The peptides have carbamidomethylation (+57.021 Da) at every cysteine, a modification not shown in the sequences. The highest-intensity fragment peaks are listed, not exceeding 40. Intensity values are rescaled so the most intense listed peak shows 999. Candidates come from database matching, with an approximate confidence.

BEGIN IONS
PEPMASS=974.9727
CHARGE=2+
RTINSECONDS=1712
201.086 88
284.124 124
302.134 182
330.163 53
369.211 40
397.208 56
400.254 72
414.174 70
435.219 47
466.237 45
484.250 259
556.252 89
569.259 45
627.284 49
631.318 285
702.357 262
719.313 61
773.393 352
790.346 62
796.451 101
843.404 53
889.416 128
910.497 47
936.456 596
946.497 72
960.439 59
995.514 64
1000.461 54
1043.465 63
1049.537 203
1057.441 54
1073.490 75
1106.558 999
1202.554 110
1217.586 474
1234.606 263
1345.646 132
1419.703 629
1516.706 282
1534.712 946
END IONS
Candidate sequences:
1. AETIDGQQGLYAAFHEAK - 99%
Mods: none
Elemental formula: C86H129N23O29
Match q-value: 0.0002
Residues whose order the peaks leave open: A1-E2, G6-Q8, H15-K18
Annotation:
m/z 201.086: b2
m/z 284.124: b3-H2O
m/z 302.134: b3
m/z 330.163: y3-NH3
m/z 397.208: b4-H2O
m/z 414.174: FHE internal
m/z 466.237: y4-H2O
m/z 484.250: y4
m/z 569.259: b6-H2O
m/z 631.318: y5
m/z 702.357: y6
m/z 773.393: y7
m/z 936.456: y8
m/z 1049.537: y9
m/z 1106.558: y10
m/z 1217.586: y11-NH3
m/z 1345.646: y12-NH3
m/z 1419.703: y13
m/z 1516.706: y14-H2O
m/z 1534.712: y14

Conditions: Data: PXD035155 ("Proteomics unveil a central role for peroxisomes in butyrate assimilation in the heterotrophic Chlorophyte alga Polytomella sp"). Sample species: Polytomella sp. SAG 198.80. Enzyme used for proteolysis: trypsin. For these measurements the instrument was Q Exactive HF.